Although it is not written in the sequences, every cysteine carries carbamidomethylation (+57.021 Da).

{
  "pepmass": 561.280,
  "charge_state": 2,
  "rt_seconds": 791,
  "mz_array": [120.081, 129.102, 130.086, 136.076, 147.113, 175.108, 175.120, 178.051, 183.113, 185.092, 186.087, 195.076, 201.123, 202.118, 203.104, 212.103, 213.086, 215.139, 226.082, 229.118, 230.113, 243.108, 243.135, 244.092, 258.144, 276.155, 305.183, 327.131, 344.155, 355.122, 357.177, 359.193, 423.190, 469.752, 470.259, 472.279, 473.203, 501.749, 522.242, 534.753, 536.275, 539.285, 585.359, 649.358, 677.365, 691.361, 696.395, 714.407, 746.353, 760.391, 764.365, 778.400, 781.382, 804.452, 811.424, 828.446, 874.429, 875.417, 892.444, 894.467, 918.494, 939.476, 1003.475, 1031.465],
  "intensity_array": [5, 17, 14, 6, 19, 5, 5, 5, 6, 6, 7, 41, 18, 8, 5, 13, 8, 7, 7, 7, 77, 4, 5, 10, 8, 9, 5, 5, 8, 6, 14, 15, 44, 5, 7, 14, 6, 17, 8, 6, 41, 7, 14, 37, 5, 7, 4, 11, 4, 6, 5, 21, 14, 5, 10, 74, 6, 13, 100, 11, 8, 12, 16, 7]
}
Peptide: TQNELLM(ox)EK
Posterior probability: 0.99
Modified residues: oxidation on M7
Calculated monoisotopic mass: 1120.5434 Da
Explained intensity: 74%
Observed mass: 1120.545 Da
Order not shown by the fragments: T1-Q2
Annotation:
892.44: y7
230.11: b2
828.45: y7-CH4SO
423.19: y3
536.28: y4
649.36: y5
778.40: y6
147.11: y1
129.10: y1-H2O
501.75: y8-H2O(2+)
1003.48: y8-NH3
359.19: y3-CH4SO
130.09: y1-NH3
472.28: y4-CH4SO
585.36: y5-CH4SO
357.18: internal-NEL
875.42: y7-NH3
212.10: b2-H2O
714.41: y6-CH4SO
244.09: internal-NE
276.16: y2
258.14: y2-H2O
213.09: b2-NH3
344.16: b3
202.12: a2
226.08: internal-NE-H2O
470.26: internal-NELL
215.14: internal-EL-CO
473.20: b4
760.39: y6-H2O
874.43: y7-H2O
243.14: internal-EL
327.13: b3-NH3
243.11: internal-QN

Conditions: Proteolysis: trypsin. Fragmentation | HCD.